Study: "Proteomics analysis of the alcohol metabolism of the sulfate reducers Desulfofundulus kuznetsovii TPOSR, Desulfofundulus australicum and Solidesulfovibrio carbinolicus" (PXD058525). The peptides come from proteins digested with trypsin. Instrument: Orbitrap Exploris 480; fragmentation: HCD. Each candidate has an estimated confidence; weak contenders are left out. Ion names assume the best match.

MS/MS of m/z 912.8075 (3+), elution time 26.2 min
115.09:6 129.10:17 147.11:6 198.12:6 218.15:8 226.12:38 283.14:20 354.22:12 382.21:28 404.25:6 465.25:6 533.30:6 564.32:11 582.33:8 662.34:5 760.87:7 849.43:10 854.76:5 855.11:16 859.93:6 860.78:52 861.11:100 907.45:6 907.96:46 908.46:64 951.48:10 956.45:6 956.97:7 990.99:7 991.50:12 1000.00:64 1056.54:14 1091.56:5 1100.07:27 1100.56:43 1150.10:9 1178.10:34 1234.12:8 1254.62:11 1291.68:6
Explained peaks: 147.11 -> y(1) +K; 218.15 -> y(2) +A; 404.25 -> y(4) +SV; 533.30 -> y(5) +E; 662.34 -> y(6) +E; 1254.62 -> y(11); 907.96 -> y(16)^2; 1000.00 -> y(18)^2 +PS; 1056.54 -> y(19)^2 +L; 1100.07 -> y(20)^2 +S; 1178.10 -> y(22)^2 +GV; 382.21 -> b(4); 990.99 -> y(18)-18^2; 129.10 -> a(2); 354.22 -> a(4); 283.14 -> int. PQG; 582.33 -> int. PQGVSL; 908.46 -> y(16)^2 M+1
Candidate peptides:
1. GVPQGVSLPSPPTHQTQYSIEESVAK (probable)
Modified residues: none
Calculated monoisotopic mass: 2735.3766 Da
Error: +8.8 ppm
Explained intensity: 51%
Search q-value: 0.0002